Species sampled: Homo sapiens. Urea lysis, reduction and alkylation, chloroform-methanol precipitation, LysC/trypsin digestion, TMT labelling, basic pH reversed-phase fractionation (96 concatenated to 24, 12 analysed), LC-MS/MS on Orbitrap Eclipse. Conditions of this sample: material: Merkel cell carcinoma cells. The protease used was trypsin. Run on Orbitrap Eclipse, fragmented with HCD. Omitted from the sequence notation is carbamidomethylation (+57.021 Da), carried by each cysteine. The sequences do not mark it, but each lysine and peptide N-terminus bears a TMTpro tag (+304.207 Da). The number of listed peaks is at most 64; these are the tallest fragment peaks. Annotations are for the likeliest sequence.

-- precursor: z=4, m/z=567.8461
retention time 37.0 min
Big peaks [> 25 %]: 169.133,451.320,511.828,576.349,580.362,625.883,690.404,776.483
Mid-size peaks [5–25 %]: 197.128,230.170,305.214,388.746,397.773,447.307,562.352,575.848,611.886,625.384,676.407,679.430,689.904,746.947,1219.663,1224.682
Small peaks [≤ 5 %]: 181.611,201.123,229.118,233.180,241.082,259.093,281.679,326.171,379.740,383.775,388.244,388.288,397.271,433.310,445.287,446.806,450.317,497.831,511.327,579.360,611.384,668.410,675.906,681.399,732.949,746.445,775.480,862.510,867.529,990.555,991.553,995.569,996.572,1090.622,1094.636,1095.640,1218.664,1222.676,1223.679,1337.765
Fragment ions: 451.320 = y1 | 580.362 = y2 | 679.430 = y3 | 776.483 = y4 | 388.746 = y4^2+ | 445.287 = y5^2+ | 397.773 = b2^2+ | 447.307 = b3^2+ | 511.828 = b4^2+ | 576.349 = b5^2+ | 625.883 = b6^2+ | 690.404 = b7^2+ | 746.947 = b8^2+ | 433.310 = y1-18 | 562.352 = y2-18 | 281.679 = y2-18^2+ | 379.740 = y4-18^2+ | 681.399 = b7-18^2+ | 169.133 = int. PV-28 | 197.128 = int. PV | 201.123 = int. VE-28 | 229.118 = int. VE | 241.082 = int. EE-18 | 259.093 = int. EE | 326.171 = int. PVE | 305.214 = cleaved tag
Leading candidate: GKVEEVELPVEK
How sure: firm
Mods: only the fixed ones
Formula: C84[13C]21H177N17[15N]6O30
Theoretical neutral mass: 2267.3558 Da
Neutral mass: 2267.355 Da